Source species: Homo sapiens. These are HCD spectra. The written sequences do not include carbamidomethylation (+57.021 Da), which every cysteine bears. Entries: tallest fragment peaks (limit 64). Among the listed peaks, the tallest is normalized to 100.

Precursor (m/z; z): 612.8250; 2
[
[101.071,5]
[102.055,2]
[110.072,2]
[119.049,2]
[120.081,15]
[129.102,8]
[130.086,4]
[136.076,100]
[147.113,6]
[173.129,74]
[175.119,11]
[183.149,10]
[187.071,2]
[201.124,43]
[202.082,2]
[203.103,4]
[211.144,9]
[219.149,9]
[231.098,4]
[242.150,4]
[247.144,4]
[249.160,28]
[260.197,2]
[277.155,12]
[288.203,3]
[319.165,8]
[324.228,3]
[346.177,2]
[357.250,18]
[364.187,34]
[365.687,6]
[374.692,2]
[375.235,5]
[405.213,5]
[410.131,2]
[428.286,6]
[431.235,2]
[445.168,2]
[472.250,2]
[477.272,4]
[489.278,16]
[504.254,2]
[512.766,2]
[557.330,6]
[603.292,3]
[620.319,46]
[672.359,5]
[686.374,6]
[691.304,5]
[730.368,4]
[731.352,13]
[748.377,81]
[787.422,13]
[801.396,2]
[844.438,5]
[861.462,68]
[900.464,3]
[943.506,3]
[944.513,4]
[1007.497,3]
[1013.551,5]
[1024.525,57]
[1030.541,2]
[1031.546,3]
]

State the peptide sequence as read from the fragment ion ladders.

The precursor sits at m/z 612.8250 with charge 2+, so the neutral mass is 1223.635 Da.

Reading from the C-terminal end, the y series starts at water plus a proton (19.018):
y1 175.119: +156.101 = R
y2 288.203: +113.084 = L/I
y3 375.235: +87.032 = S
y4 489.278: +114.043 = N
y5 620.319: +131.041 = M
y6 748.377: +128.058 = Q
y7 861.462: +113.085 = L/I
y8 1024.525: +163.063 = Y
Delta (MH+ - last y): 200.12 = maybe L/I + S, or T + V; order not shown

The b series is read from the N-terminus and starts from a proton (1.007):
b2 201.124: +200.117 = maybe L/I + S, or T + V; order not shown
b3 364.187: +163.063 = Y
b4 477.272: +113.085 = L/I

From these steps alone: [gap 200.117]YLQMNSLR. Any L could be I.

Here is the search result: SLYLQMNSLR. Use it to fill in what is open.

200.117 Da is SL, whose residues add up to 200.116.
The whole peptide comes to 1223.633 Da, against 1223.635 measured.

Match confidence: almost certain
Labelled peaks: 101.071 = imm(Q), 136.076 = imm(Y), 173.129 = a_2, 175.119 = y_1, 201.124 = b_2, 202.082 = int. NS, 242.150 = int. LQ, 249.160 = int. LY-CO, 277.155 = int. LY, 288.203 = y_2, 346.177 = b_3-H2O, 364.187 = b_3, 365.687 = y_6-H2O++, 374.692 = y_6++, 375.235 = y_3, 405.213 = int. YLQ, 431.235 = y_7++, 472.250 = y_4-NH3, 477.272 = b_4, 489.278 = y_4, 504.254 = y_8-NH3++, 512.766 = y_8++, 603.292 = y_5-NH3, 620.319 = y_5, 730.368 = y_6-H2O, 731.352 = y_6-NH3, 748.377 = y_6, 844.438 = y_7-NH3, 861.462 = y_7, 1007.497 = y_8-NH3, 1024.525 = y_8